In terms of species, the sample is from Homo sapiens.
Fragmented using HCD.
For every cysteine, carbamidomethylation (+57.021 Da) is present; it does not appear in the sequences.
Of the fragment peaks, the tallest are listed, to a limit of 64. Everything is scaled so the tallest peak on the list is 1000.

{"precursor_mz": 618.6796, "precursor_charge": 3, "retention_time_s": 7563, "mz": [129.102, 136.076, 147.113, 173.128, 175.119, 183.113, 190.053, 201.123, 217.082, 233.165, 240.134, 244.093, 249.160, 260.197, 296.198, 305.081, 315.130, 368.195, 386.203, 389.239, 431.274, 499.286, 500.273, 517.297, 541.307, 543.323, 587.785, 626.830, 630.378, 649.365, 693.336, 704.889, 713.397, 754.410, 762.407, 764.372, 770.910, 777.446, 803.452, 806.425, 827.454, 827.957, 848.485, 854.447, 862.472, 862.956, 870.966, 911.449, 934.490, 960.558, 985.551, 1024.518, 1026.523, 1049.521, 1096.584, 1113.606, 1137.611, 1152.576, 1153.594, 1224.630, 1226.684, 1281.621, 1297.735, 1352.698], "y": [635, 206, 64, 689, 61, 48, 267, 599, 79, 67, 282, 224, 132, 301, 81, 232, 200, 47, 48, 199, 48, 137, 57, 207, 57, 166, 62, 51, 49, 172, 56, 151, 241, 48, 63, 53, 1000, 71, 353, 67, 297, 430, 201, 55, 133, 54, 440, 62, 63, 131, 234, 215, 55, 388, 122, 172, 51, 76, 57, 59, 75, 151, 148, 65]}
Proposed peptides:
1. ISIN(deam)QALQHAFIQEKI: 0.95
2. ISINQ(deam)ALQHAFIQEKI: 0.05
The doubt is over which residue is modified.
Mods: deamidation on N4
Calculated mass: 1853.0047 Da
Error: +6.6 ppm
Explained intensity: 60%
Backbone bonds with an ion: 14 of 15
From protein: Serine/threonine-protein kinase PRP4 homolog (PRP4K, Q13523)
Position in protein: 992-1007
Neutral mass: 1853.017 Da
Stretches of unproven order: K15-I16
Assigned peaks for the first candidate: 260.197 (y(2)); 389.239 (y(3)); 517.297 (y(4)); 630.378 (y(5)); 777.446 (y(6)); 848.485 (y(7)); 985.551 (y(8)); 1113.606 (y(9)); 1226.684 (y(10)); 1297.735 (y(11)); 649.365 (y(11)(2+)); 713.397 (y(12)(2+)); 770.910 (y(13)(2+)); 827.454 (y(14)(2+)); 870.966 (y(15)(2+)); 201.123 (b(2)); 1224.630 (b(11)); 499.286 (y(4)-H2O); 500.273 (y(4)-NH3); 1096.584 (y(9)-NH3); 704.889 (y(12)-NH3(2+)); 762.407 (y(13)-NH3(2+)); 183.113 (b(2)-H2O); 296.198 (b(3)-H2O); 173.128 (a(2)); 244.093 (int(N(deam)Q)); 315.130 (int(N(deam)QA)); 368.195 (int(QEK-H2O)); 386.203 (int(QEK)); 827.957 (y(14)(2+) M+1)